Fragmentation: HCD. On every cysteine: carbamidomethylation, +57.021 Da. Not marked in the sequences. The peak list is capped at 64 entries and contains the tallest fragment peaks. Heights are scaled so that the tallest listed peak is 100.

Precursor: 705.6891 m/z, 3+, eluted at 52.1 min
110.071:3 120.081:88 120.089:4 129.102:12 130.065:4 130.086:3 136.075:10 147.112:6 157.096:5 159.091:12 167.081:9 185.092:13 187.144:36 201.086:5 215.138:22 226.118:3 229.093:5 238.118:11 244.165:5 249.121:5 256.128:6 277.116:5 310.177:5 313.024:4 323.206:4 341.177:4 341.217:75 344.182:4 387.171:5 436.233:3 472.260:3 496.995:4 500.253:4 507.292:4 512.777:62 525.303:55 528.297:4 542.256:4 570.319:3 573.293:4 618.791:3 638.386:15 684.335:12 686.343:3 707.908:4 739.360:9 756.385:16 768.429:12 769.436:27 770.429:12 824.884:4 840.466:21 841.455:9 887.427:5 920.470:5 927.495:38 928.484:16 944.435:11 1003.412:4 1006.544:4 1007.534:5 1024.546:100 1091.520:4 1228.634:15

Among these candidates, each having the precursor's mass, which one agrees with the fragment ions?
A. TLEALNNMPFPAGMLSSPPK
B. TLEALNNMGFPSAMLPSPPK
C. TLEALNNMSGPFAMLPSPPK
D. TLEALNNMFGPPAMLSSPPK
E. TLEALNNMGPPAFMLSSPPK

TLEALNNMGFPSAMLPSPPK (B). The b and y ion matches total 9 for A, 16 for B, 13 for C, 13 for D and 10 for E.

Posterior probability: 99%
Matched peaks: 120.081 (immonium F), 129.102 (y1-H2O), 130.086 (y1-NH3), 147.112 (y1), 157.096 (internal PS-CO), 167.081 (internal PS-H2O), 185.092 (internal PS), 187.144 (a2), 201.086 (internal EA), 215.138 (b2), 229.093 (internal NN), 238.118 (internal PSA-H2O), 244.165 (y2), 256.128 (internal PSA), 323.206 (y3-H2O), 341.217 (y3), 344.182 (b3), 387.171 (internal PSAM), 500.253 (internal PSAML), 507.292 (y5-H2O), 512.777 (y10++), 525.303 (y5), 528.297 (b5), 638.386 (y6), 739.360 (b7-NH3), 756.385 (b7), 840.466 (y8), 887.427 (b8), 927.495 (y9), 1006.544 (y10-H2O), 1024.546 (y10), 1091.520 (b10), 1228.634 (y12)